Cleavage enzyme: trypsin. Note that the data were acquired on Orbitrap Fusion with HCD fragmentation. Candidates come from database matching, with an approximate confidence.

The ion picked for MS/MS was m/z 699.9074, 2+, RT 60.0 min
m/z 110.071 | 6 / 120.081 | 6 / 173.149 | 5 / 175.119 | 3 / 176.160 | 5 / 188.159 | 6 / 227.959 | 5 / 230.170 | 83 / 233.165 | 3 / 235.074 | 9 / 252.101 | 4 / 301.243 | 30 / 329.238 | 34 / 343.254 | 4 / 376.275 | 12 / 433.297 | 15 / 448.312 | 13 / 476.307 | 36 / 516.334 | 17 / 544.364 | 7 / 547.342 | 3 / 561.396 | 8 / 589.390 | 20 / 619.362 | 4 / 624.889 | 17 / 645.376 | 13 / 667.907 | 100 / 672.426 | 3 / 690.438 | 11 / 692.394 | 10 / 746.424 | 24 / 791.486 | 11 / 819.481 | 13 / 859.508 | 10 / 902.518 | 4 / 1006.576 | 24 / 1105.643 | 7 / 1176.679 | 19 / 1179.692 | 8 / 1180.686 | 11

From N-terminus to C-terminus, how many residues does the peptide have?
The peptide is 8 residues long.

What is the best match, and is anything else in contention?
{"[TMT6plex]-VFITEM[Oxidation]GK[TMT6plex]": 0.99}

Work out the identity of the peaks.
376.275 y1 | 433.297 y2 | 329.238 b1 | 476.307 b2 | 589.390 b3 | 690.438 b4 | 819.481 b5 | 516.334 y3-CH4SO | 645.376 y4-CH4SO | 746.424 y5-CH4SO | 859.508 y6-CH4SO | 1006.576 y7-CH4SO | 672.426 b4-H2O | 902.518 b6-CH4SO | 301.243 a1 | 448.312 a2 | 561.396 a3 | 791.486 a5 | 667.907 precursor-CH4SO^2 | 120.081 immonium F | 230.170 cleaved tag

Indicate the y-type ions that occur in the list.
y1 and y2.

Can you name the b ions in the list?
b1, b2, b3, b4 and b5.